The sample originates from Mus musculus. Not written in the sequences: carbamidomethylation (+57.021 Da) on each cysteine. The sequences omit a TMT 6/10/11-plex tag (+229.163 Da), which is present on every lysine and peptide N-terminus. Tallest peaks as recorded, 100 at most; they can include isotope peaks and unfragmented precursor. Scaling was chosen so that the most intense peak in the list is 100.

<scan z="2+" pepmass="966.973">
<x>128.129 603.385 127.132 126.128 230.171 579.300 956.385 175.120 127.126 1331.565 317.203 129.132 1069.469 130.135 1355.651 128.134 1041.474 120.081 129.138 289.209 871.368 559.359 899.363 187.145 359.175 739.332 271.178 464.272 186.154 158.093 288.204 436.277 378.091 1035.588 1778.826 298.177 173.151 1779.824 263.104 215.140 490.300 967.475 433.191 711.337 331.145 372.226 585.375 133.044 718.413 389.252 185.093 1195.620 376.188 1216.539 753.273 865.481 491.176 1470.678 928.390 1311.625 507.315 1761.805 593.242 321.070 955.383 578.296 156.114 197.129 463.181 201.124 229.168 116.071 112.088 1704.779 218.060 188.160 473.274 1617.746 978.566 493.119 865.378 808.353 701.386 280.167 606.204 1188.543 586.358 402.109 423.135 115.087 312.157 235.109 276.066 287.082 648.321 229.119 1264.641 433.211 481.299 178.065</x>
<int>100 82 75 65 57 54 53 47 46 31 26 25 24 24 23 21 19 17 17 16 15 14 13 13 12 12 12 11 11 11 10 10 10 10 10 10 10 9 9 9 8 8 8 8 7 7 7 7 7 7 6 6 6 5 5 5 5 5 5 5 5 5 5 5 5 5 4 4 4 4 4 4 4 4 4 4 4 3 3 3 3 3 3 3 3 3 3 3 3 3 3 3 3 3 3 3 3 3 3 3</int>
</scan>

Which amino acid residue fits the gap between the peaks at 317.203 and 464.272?
The match is phenylalanine (F): gap 147.069, residue mass 147.068.

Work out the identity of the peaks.
175.120: y1 +R, 288.204: y2 +L, 389.252: y3 +T, 490.300: y4 +T, 603.385: y5 +L, 317.203: b1 +S, 464.272: b2 +F, 579.300: b3 +D, 739.332: b4 +C, 899.363: b5 +C, 956.385: b6 +G, 1069.469: b7 +L, 1216.539: b8 +F, 158.093: y1-NH3, 271.178: y2-NH3, 372.226: y3-NH3, 473.274: y4-NH3, 585.375: y5-H2O, 586.358: y5-NH3, 289.209: a1, 436.277: a2, 711.337: a4, 871.368: a5, 928.390: a6, 1041.474: a7, 1188.543: a8, 187.145: internal-LT-CO, 197.129: internal-LT-H2O, 215.140: internal-LT, 218.060: internal-CG, 235.109: internal-FD-CO, 263.104: internal-FD, 276.066: internal-DC, 321.070: internal-CC, 331.145: internal-CGL, 378.091: internal-CCG, 423.135: internal-FDC, 491.176: internal-CCGL, 493.119: internal-DCCG, 112.088: immonium R-NH3, 120.081: immonium F, 133.044: immonium C(cam), 230.171: intact tag, 126.128: reporter ion, 127.126: reporter ion, 127.132: reporter ion, 128.129: reporter ion, 128.134: reporter ion, 129.132: reporter ion, 129.138: reporter ion, 130.135: reporter ion

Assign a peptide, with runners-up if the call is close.
SFDCCGLFNLTTLR [fairly confident, 90%]